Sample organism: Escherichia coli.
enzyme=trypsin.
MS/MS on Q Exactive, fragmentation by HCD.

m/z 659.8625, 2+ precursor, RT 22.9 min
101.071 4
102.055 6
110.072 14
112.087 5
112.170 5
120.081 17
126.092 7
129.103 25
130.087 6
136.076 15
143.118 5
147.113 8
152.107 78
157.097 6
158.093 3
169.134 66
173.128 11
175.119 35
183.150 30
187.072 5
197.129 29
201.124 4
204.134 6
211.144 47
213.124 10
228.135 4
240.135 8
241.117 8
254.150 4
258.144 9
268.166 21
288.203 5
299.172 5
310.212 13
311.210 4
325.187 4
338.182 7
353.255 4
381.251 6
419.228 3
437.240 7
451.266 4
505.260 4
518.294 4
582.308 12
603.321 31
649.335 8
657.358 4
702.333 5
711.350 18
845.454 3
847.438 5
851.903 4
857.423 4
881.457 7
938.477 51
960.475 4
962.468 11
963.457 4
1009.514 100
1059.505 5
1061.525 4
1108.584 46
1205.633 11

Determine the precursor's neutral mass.
Taking the proton mass 1.00728 off the m/z and then multiplying by 2 gives 1317.710 Da.

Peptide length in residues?
Length: 11 residues.

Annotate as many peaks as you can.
[(102.055, "E immonium"), (112.087, "R-NH3 immonium"), (126.092, "K(ac)-NH3 immonium"), (136.076, "Y immonium"), (143.118, "K(ac) immonium"), (158.093, "y1-NH3"), (169.134, "internal-PV-CO"), (175.119, "y1"), (183.150, "a2"), (197.129, "internal-PV"), (211.144, "b2"), (228.135, "internal-GK(ac)"), (268.166, "internal-PVA"), (299.172, "internal-AGK(ac)"), (310.212, "b3"), (325.187, "internal-PVAG"), (338.182, "y2"), (353.255, "a4"), (381.251, "b4"), (451.266, "y3"), (505.260, "y8(2+)"), (582.308, "y4"), (603.321, "y10(2+)"), (711.350, "y5"), (881.457, "y6"), (938.477, "y7"), (1009.514, "y8"), (1108.584, "y9"), (1205.633, "y10")]

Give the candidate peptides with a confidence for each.
#1 LPVAGK(ac)EMIYR | good

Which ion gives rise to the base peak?
That's y8 at m/z 1009.514, in other words the last 8 residues (AGKEMIYR), charge 1+.